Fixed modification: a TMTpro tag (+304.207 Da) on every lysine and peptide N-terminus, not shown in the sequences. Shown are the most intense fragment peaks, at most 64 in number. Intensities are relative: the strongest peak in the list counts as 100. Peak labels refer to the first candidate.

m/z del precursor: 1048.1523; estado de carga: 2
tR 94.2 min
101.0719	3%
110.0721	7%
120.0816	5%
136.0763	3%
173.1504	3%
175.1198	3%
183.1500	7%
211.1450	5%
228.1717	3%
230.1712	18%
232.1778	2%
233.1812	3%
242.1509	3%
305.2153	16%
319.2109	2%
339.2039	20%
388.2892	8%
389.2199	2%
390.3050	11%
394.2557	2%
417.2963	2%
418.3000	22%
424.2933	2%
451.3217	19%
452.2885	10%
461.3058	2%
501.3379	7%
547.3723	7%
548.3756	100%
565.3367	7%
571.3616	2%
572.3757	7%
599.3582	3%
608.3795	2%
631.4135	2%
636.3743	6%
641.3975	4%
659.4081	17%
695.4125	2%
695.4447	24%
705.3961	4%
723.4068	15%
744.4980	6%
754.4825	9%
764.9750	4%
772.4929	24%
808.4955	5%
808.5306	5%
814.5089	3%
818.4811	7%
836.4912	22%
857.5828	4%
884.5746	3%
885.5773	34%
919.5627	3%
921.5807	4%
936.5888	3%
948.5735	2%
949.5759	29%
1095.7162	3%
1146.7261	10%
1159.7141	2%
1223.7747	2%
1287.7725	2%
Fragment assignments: 451.3217 = y(1), 548.3756 = y(2), 695.4447 = y(3), 808.5306 = y(4), 936.5888 = y(5), 1146.7261 = y(7), 418.3000 = b(1), 565.3367 = b(2), 636.3743 = b(3), 723.4068 = b(4), 836.4912 = b(5), 949.5759 = b(6), 1159.7141 = b(8), 1287.7725 = b(9), 919.5627 = y(5)-NH3, 501.3379 = b(2)-CH4SO, 572.3757 = b(3)-CH4SO, 659.4081 = b(4)-CH4SO, 705.3961 = b(4)-H2O, 772.4929 = b(5)-CH4SO, 818.4811 = b(5)-H2O, 885.5773 = b(6)-CH4SO, 1095.7162 = b(8)-CH4SO, 1223.7747 = b(9)-CH4SO, 390.3050 = a(1), 608.3795 = a(3), 695.4125 = a(4), 808.4955 = a(5), 921.5807 = a(6), 183.1500 = internal LP-CO, 211.1450 = internal LP, 242.1509 = internal IQ, 339.2039 = internal PIQ, 389.2199 = internal QLF, 452.2885 = internal LPIQ, 599.3582 = internal PIQLF, 101.0719 = imm. Q, 120.0816 = imm. F, 305.2153 = tag ion
ID: LM[Oxidation]ASLLPIQLFPK
Posterior probability: 99%
Competing matches: none found
Mods: oxidation on M2 | Calculated mass: 2094.2772 Da | Precursor error: +6.1 ppm | Matched intensity: 82% | From protein: Sulfotransferase 2A8 (Sult2a8, Q8BGL3) | Taxon: Mus musculus | Observed mass: 2094.290 Da

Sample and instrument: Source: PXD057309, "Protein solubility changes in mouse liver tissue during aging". The specimen is from Mus musculus. Conditions of this sample: run type: fraction series; material: liver; fraction: 48. Digestion of the proteins employed trypsin. Spectra were acquired by HCD fragmentation; the instrument was Orbitrap Exploris 480.